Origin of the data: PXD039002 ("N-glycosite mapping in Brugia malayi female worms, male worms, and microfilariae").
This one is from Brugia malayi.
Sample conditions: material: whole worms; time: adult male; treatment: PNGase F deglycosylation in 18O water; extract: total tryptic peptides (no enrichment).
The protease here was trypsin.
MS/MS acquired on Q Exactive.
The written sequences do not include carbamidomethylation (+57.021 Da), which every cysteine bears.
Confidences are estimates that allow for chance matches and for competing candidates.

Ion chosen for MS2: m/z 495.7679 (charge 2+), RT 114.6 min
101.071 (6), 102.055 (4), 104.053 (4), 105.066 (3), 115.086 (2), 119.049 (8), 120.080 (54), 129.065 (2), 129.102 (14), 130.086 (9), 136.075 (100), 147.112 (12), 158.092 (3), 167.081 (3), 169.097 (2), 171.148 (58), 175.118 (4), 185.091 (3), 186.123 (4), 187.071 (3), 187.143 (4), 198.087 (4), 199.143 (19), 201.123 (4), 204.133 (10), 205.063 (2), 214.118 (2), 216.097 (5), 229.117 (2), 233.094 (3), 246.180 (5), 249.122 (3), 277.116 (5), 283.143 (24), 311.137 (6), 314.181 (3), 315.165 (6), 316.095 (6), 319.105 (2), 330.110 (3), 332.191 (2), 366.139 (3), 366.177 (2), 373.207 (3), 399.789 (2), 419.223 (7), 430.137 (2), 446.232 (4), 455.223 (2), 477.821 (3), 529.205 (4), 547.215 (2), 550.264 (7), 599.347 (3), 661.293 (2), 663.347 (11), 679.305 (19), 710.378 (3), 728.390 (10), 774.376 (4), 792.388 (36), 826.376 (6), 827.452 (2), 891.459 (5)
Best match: VVEGM[Oxidation]NVVK - confident, 99%
PTMs: oxidation on M5
Calculated monoisotopic mass: 989.5216 Da
Precursor error: -0.3 ppm
Explained intensity: 36%
Precursor neutral mass: 989.521 Da
Stretches of unproven order: G4-V7
Assignments:
101.071 6 unassigned
102.055 4 immonium E
104.053 4 immonium M
105.066 3 unassigned
115.086 2 unassigned
119.049 8 unassigned
120.080 54 unassigned
129.065 2 unassigned
129.102 14 y1-H2O
130.086 9 y1-NH3
136.075 100 unassigned
147.112 12 y1
158.092 3 unassigned
167.081 3 unassigned
169.097 2 unassigned
171.148 58 a2
175.118 4 unassigned
185.091 3 unassigned
186.123 4 unassigned
187.071 3 unassigned
187.143 4 unassigned
198.087 4 unassigned
199.143 19 b2
201.123 4 unassigned
204.133 10 unassigned
205.063 2 unassigned
214.118 2 unassigned
216.097 5 unassigned
229.117 2 unassigned
233.094 3 unassigned
246.180 5 y2
249.122 3 unassigned
277.116 5 unassigned
283.143 24 unassigned
311.137 6 unassigned
314.181 3 unassigned
315.165 6 unassigned
316.095 6 unassigned
319.105 2 GM[Oxidation]N internal
330.110 3 unassigned
332.191 2 unassigned
366.139 3 unassigned
366.177 2 unassigned
373.207 3 unassigned
399.789 2 unassigned
419.223 7 unassigned
430.137 2 unassigned
446.232 4 y8++
455.223 2 unassigned
477.821 3 unassigned
529.205 4 unassigned
547.215 2 unassigned
550.264 7 unassigned
599.347 3 y6-CH4SO
661.293 2 unassigned
663.347 11 y6
679.305 19 unassigned
710.378 3 unassigned
728.390 10 y7-CH4SO
774.376 4 y7-H2O
792.388 36 y7
826.376 6 unassigned
827.452 2 unassigned
891.459 5 y8
Looks chimeric with: YFEMSQGK (2+), giving y2 204.13; b2 311.14; y3 332.19; y4 419.22; y5 550.26; y6 679.31; y7 826.38